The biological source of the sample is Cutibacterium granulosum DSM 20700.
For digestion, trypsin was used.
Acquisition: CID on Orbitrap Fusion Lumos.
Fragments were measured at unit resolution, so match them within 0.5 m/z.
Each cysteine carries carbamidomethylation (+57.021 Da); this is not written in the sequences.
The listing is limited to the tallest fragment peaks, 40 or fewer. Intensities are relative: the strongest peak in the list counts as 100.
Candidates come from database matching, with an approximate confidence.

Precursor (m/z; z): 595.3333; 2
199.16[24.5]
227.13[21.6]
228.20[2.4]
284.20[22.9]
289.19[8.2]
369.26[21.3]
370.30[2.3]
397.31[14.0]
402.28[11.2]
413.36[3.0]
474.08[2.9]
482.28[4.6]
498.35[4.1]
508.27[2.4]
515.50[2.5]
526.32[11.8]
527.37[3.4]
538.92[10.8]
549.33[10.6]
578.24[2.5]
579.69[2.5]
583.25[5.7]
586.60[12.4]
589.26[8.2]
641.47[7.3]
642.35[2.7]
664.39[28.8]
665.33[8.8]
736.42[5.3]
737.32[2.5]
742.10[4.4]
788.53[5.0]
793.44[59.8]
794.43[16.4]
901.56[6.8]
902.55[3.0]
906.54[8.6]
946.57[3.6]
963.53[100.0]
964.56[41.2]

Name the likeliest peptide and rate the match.
LLGLEDFLNR (very high)

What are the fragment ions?
a2 199.16, b2 227.13, b3 284.20, y2 289.19, a4 369.26, b4 397.31, y3 402.28, y8^2 482.28, a5 498.35, b5-18 508.27, b5 526.32, b5 13C 527.37, y9^2 538.92, y4 549.33, parent-18^2 586.60, b6 641.47, b6 13C 642.35, y5 664.39, y5 13C 665.33, b7 788.53, y6 793.44, y6 13C 794.43, b8 901.56, b8 13C 902.55, y7 906.54, y8-17 946.57, y8 963.53, y8 13C 964.56

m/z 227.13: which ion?
m/z 227.13 is b2: the first 2 residues (LL), charge 1+.

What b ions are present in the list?
b2, b3, b4, b5, b6, b7 and b8.